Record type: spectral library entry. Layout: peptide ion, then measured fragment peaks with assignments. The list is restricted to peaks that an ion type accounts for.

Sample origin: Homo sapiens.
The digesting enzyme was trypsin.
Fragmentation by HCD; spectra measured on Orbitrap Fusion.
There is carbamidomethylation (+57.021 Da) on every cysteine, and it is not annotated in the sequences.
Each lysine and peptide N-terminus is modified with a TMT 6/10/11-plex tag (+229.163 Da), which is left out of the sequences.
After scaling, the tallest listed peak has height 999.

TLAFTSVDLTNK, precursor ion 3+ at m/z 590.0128
120.080 553 immonium F
159.113 160 internal SV-CO
187.107 86 internal SV
215.102 70 internal VD
230.170 504 cleaved tag
296.188 51 y3^2+
302.135 83 internal SVD
331.217 162 b1
376.276 370 y1
416.305 58 a2
444.301 253 b2
473.291 90 y2-NH3
487.344 45 a3
490.318 700 y2
515.338 999 b3
574.343 84 y3-NH3
662.404 500 b4
686.437 91 y4-H2O
704.453 105 y4
745.441 121 b5-H2O
763.452 228 b5
802.459 70 y5-NH3
819.478 250 y5
832.477 380 b6-H2O
850.484 192 b6
1064.580 266 b8
Probability: 0.99

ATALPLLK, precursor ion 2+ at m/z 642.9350
183.148 51 internal LP-CO
211.144 73 internal LP
230.170 778 cleaved tag
273.211 188 a1
301.206 213 b1
374.258 48 a2
376.274 394 y1
402.253 302 b2
445.299 174 a3
455.279 55 b3-H2O
473.290 780 b3
489.359 237 y2
558.378 160 a4
586.374 668 b4
602.446 57 y3
633.932 51 p-H2O^2+
683.429 44 b5
699.494 999 y4
796.507 147 b6
812.575 148 y5
883.609 46 y6
909.594 88 b7
Probability: 0.99

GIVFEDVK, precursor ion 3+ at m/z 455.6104
120.080 999 immonium F
227.066 38 internal ED-H2O
230.169 225 cleaved tag
245.076 24 internal ED
249.123 50 internal FE-CO
277.116 51 internal FE
287.191 148 b1
372.279 232 a2
376.274 831 y1
392.144 22 internal FED
400.274 565 b2
471.346 115 a3
475.343 267 y2
499.342 696 b3
590.367 250 y3
618.416 75 a4
646.409 204 b4
701.403 77 y4-H2O
719.408 51 y4
775.453 28 b5
890.476 96 b6
Probability: 0.99

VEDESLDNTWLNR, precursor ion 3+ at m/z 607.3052
158.093 87 y1-NH3
159.091 468 immonium W
173.128 166 internal SL-CO
175.118 412 y1
201.123 77 internal SL
230.170 445 cleaved tag
272.135 208 y2-NH3
289.161 248 y2
301.243 105 a1
329.237 239 b1
385.218 86 y3-NH3
402.245 506 y3
458.281 245 b2
573.306 999 b3
588.323 525 y4
674.355 226 a4
689.369 194 y5
702.348 791 b4
761.386 264 a5
771.370 557 b5-H2O
785.408 79 y6-H2O
786.392 213 y6-NH3
789.381 785 b5
803.414 269 y6
900.427 88 y7-H2O
901.418 240 y7-NH3
918.440 287 y7
1017.490 210 b7
Probability: 0.99